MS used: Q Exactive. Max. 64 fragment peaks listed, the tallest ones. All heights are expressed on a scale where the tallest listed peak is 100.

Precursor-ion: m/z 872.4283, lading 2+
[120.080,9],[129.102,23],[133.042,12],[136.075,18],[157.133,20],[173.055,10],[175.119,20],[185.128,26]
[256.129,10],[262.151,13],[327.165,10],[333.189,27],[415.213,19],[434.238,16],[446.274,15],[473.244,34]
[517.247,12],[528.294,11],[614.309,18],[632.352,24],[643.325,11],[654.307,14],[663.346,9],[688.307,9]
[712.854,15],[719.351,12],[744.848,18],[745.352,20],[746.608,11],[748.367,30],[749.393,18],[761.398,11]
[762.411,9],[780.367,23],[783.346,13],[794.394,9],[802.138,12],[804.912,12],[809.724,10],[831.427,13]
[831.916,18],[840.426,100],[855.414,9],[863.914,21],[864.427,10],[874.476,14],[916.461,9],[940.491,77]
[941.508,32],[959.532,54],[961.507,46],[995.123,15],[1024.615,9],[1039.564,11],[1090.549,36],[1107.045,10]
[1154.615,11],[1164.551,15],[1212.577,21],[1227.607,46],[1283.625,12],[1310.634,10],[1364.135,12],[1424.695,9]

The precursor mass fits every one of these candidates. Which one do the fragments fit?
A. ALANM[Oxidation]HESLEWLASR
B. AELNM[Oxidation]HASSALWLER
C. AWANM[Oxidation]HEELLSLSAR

Best fit: A
Series b and y, matched ions: 17 for A, 4 for B and 4 for C.

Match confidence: 99%
Matched peaks:
| m/z | ion |
|---|---|
| 175.119 | y1 |
| 262.151 | y2 |
| 333.189 | y3 |
| 446.274 | y4 |
| 632.352 | y5 |
| 761.398 | y6 |
| 874.476 | y7 |
| 961.507 | y8 |
| 1090.549 | y9 |
| 1227.607 | y10 |
| 614.309 | y10++ |
| 744.848 | y12++ |
| 780.367 | y13++ |
| 185.128 | b2 |
| 517.247 | b5 |
| 654.307 | b6 |
| 783.346 | b7 |
| 1310.634 | y11-CH4SO |
| 1424.695 | y12-CH4SO |
| 712.854 | y12-CH4SO++ |
| 748.367 | y13-CH4SO++ |
| 719.351 | b7-CH4SO |
| 157.133 | a2 |
| 840.426 | prec-CH4SO++ |
| 863.914 | prec-NH3++ |
| 745.352 | y12++ iso1 |
| 762.411 | y6 iso1 |
| 864.427 | prec-NH3++ iso1 |